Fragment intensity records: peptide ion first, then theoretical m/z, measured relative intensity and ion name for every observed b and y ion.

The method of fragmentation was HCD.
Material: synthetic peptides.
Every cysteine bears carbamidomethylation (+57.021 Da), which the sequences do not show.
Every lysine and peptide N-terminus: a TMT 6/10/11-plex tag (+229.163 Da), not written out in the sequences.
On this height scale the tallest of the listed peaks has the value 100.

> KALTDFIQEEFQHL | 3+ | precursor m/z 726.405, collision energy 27
269.161 87 y2+
329.736 3 b2++
386.278 13 b3++
397.219 9 y3+
436.802 9 b4++
494.316 64 b5++
544.288 10 y4+
567.850 23 b6++
624.392 36 b7++
688.421 42 b8++
752.942 46 b9++
802.373 7 y6+
817.464 80 b10++
890.998 49 b11++
930.432 6 y7+
955.027 100 b12++
987.624 1 b5+
1043.516 3 y8+
1134.692 1 b6+
1190.584 13 y9+
1247.776 4 b7+
1406.659 3 y11+

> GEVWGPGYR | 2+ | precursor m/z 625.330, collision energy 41
175.119 100 y1+
287.192 13 b1+
416.234 74 b2+
492.257 11 y4+
515.303 66 b3+
549.278 21 y5+
701.382 28 b4+
735.357 22 y6+
758.403 57 b5+
834.426 24 y7+
912.478 22 b7+
963.468 5 y8+

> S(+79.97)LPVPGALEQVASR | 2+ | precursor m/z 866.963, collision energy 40
175.119 47 y1+
262.151 10 y2+
333.188 17 y3+
397.169 64 b1+
432.257 12 y4+
510.253 5 b2+
514.280 11 y10++
560.315 39 y5+
607.305 1 b3+
689.358 9 y6+
706.374 27 b4+
802.442 16 y7+
860.448 1 b6+
873.479 6 y8+
930.500 10 y9+
931.485 7 b7+
1027.553 95 y10+
1126.621 8 y11+
1223.674 100 y12+
1336.758 19 y13+

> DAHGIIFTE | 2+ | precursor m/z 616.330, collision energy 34
148.060 4 y1+
249.108 13 y2+
305.661 100 b4++
345.197 4 b1+
362.203 93 b5++
396.177 3 y3+
416.234 4 b2+
418.745 37 b6++
492.279 3 b7++
553.293 5 b3+
610.315 19 b4+
723.399 17 b5+
836.483 6 b6+
983.551 1 b7+

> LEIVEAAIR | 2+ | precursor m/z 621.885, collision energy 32
175.119 89 y1+
288.203 4 y2+
343.254 41 b1+
359.240 4 y3+
430.277 86 y4+
472.297 57 b2+
559.320 11 y5+
585.381 38 b3+
658.388 23 y6+
684.449 35 b4+
771.472 44 y7+
813.492 89 b5+
884.529 52 b6+
900.515 64 y8+
955.566 100 b7+
1068.650 37 b8+

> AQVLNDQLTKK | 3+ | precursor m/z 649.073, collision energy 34
301.207 22 b1+
367.270 6 y2++
376.276 21 y1+
417.794 12 y3++
429.266 24 b2+
474.336 13 y4++
528.334 27 b3+
538.366 100 y5++
595.879 8 y6++
641.418 16 b4+
652.901 14 y7++
709.443 17 y8++
733.534 7 y2+
755.461 6 b5+
758.977 11 y9++
785.472 7 b10++
823.006 13 y10++
834.581 10 y3+
870.488 36 b6+
947.665 4 y4+
998.547 5 b7+
1075.724 2 y5+
1111.631 2 b8+
1212.679 1 b9+
1304.794 2 y7+

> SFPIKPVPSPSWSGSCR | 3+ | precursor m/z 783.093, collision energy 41
175.119 34 y1+
317.202 86 b1+
335.150 7 y2+
422.182 4 y3+
464.271 90 b2+
468.703 3 y8++
479.203 10 y4+
516.336 100 b5++
561.323 17 b3+
564.863 13 b6++
566.235 16 y5+
614.397 30 b7++
674.407 29 b4+
706.439 6 b9++
752.314 13 y6+
798.482 2 b11++
837.435 7 y13++
839.346 12 y7+
936.399 27 y8+
942.504 5 y15++
1023.431 12 y9+
1031.665 7 b5+
1087.079 2 b16++
1120.484 76 y10+
1219.552 7 y11+
1227.786 3 b7+
1316.605 56 y12+

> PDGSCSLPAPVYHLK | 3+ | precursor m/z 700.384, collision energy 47
313.713 26 y3++
327.223 1 b1+
376.276 100 y1+
395.245 4 y4++
442.250 52 b2+
489.360 83 y2+
493.305 1 y6++
499.271 23 b3+
586.303 24 b4+
626.419 24 y3+
746.334 23 b5+
789.482 9 y4+
833.366 38 b6+
888.550 1 y5+
946.450 14 b7+
985.603 2 y6+
1043.503 2 b8+
1114.540 4 b9+

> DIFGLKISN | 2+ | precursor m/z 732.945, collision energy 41
345.197 100 b1+
458.281 40 b2+
566.860 44 b6++
605.350 39 b3+
623.402 10 b7++
662.371 53 b4+
666.918 8 b8++
690.435 14 y4+
775.455 36 b5+
803.519 4 y5+
860.540 16 y6+
1007.609 13 y7+
1120.693 9 y8+

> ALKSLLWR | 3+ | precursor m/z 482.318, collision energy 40
175.119 96 y1+
301.207 23 b1+
361.198 12 y2+
386.278 22 b3++
414.291 17 b2+
429.794 71 b4++
474.282 9 y3+
486.336 100 b5++
516.332 8 y6++
542.878 46 b6++
572.874 15 y7++
587.366 7 y4+
674.398 15 y5+
771.549 2 b3+
858.581 2 b4+
971.665 4 b5+
1031.656 2 y6+
1084.749 2 b6+
1144.740 1 y7+

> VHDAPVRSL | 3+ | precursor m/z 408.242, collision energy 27
110.071 5 H immonium
233.652 32 b2++
286.182 28 y5++
291.166 100 b3++
321.700 1 y6++
326.684 31 b4++
329.239 10 b1+
375.235 2 y3+
447.743 1 y8++
466.298 10 b2+
474.303 9 y4+
571.356 69 y5+
581.324 12 b3+
642.393 15 y6+
652.362 8 b4+
757.420 8 y7+

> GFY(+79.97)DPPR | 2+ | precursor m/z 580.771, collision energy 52
175.119 100 y1+
272.172 24 y2+
287.192 23 b1+
369.224 45 y3+
434.260 17 b2+
677.290 3 b3+
792.317 3 b4+

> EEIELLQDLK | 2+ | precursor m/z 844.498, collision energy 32
359.213 27 b1+
376.276 39 y1+
488.255 47 b2+
489.360 100 y2+
601.339 28 b3+
604.387 23 y3+
730.382 56 b4+
732.445 33 y4+
843.466 45 b5+
956.550 32 b6+
958.613 24 y6+
1084.609 15 b7+
1087.656 21 y7+
1199.636 62 b8+
1312.720 13 b9+
1329.783 13 y9+